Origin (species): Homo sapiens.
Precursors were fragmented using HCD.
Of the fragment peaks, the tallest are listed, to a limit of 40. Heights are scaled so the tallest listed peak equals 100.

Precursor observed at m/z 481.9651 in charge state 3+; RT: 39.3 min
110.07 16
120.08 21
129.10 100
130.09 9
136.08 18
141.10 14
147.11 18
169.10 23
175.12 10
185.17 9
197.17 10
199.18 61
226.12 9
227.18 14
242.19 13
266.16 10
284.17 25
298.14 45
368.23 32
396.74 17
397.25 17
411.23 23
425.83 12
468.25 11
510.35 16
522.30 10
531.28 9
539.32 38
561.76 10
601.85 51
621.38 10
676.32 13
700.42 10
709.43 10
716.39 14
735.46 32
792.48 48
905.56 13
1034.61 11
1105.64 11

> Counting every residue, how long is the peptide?
13 residues long.

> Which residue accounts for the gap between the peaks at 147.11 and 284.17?
The separation is 137.06, consistent with histidine (H) at residue mass 137.06.

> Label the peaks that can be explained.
[(110.07, "imm. H"), (129.10, "y1-H2O"), (130.09, "y1-NH3"), (141.10, "internal PA-CO"), (147.11, "y1"), (169.10, "internal PA"), (199.18, "internal LL-CO"), (226.12, "internal PQ"), (227.18, "internal LL"), (242.19, "b2"), (266.16, "y2-H2O"), (284.17, "y2"), (298.14, "internal PAE"), (368.23, "y6 2+"), (396.74, "y7 2+"), (411.23, "internal LPAE"), (468.25, "internal PAELG"), (510.35, "y4"), (522.30, "b5-NH3"), (539.32, "b5"), (601.85, "y11 2+"), (621.38, "y5-NH3"), (709.43, "b7"), (735.46, "y6"), (792.48, "y7"), (905.56, "y8"), (1034.61, "y9"), (1105.64, "y10")]

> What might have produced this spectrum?
  KLPAELGPQLLHK (prob. 0.99)

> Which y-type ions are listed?
y1, y2, y4, y6, y7, y8, y9, y10 and y11.